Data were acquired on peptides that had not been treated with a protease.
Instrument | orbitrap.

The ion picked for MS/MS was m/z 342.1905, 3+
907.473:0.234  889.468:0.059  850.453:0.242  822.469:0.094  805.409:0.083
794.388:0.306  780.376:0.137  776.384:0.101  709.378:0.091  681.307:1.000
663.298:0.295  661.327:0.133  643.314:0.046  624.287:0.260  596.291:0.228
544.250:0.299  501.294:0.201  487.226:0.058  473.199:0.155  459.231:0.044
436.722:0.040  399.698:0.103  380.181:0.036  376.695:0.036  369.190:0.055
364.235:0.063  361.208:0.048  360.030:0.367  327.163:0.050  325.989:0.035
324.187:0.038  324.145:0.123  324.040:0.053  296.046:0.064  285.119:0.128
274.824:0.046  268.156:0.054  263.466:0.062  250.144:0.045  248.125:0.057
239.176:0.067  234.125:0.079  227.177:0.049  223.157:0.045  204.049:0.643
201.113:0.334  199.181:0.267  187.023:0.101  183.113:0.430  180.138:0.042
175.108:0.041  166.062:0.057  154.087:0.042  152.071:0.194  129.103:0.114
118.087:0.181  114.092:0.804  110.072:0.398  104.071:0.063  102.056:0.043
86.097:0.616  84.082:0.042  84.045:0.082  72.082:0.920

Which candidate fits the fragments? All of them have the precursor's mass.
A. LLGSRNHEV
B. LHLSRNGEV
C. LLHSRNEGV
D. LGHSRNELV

C, i.e. LLHSRNEGV.

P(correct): 99%
Fragment matches: 72.082 (immonium V), 84.045 (immonium E-H2O), 86.097 (immonium L/I), 102.056 (immonium E), 110.072 (immonium H), 118.087 (y1), 175.108 (y2), 199.181 (a2), 227.177 (b2), 361.208 (b6^2+), 364.235 (b3), 399.698 (y7^2+), 487.226 (int. SRNE), 643.314 (y6-H2O), 661.327 (y6), 780.376 (y7-H2O), 850.453 (b7), 889.468 (b8-H2O), 907.473 (b8)